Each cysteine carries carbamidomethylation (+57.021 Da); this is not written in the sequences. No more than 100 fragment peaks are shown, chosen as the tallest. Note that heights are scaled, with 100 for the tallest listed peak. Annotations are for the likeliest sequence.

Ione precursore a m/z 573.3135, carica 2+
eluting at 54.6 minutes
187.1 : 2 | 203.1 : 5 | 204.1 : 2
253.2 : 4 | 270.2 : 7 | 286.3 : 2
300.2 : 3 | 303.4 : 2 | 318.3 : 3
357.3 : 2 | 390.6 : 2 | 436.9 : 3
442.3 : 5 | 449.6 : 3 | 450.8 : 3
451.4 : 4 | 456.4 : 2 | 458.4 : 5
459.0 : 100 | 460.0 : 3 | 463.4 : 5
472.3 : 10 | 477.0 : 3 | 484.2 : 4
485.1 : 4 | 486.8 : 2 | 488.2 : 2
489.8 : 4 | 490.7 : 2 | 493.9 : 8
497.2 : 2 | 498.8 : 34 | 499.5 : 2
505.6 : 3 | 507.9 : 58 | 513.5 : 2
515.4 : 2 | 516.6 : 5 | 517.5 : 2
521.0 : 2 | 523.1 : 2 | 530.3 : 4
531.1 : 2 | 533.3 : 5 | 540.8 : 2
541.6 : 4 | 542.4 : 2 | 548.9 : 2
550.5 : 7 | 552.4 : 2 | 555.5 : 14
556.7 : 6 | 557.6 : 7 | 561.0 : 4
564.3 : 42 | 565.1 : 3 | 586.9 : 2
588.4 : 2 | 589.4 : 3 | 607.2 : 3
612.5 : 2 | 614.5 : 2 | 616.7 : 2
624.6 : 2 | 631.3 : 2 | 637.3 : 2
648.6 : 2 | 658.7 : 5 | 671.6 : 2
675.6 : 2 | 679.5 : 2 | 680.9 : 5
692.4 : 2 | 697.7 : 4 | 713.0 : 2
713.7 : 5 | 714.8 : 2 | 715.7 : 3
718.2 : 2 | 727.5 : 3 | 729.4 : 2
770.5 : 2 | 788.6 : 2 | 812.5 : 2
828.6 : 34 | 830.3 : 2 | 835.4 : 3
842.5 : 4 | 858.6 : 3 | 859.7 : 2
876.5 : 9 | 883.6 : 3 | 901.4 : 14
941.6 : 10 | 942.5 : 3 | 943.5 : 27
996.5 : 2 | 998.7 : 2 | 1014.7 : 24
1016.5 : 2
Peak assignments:
mz,ion
203.1,y2
318.3,y3
589.4,y6
876.5,y9
828.6,b8
943.5,b9
472.3,b9++
1014.7,b10
858.6,y9-H2O
253.2,b2-NH3
507.9,b10++ or y10-H2O++
564.3,prec-H2O++
859.7,y9-H2O M+1
Potential peptides:
  IRTGETGIDAI [99%]
PTMs: none
Calculated mass: 1144.6088 Da
Precursor mass error: +3.2 ppm
Share of listed intensity explained: 35%
Bonds covered: 5 of 10
Residues the ladder does not order: I1-R2, T3-E5, T6-I8

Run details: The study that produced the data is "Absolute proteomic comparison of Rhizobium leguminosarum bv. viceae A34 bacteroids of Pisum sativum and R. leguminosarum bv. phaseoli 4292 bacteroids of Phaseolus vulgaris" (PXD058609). Bacteroid proteomes of near isogenic Rhizobium leguminosarum strains were compared between pea nodules (bv. viciae A34) and common bean nodules (bv. phaseoli 4292). Absolute protein abundance was measured with a Hi3 spike-in standard, using three biological replicates each run three times. Bacteroids purified from nodules, proteins acetone-precipitated, reduced, alkylated, digested with trypsin/Lys-C, spiked with Hi3 Phos B standard; nanoACQUITY UPLC 100 min gradient, LTQ-Orbitrap. Protein cleavage by trypsin. How were the spectra acquired? On LTQ Orbitrap, using CID. Expect fragment mass errors of up to 0.5 m/z.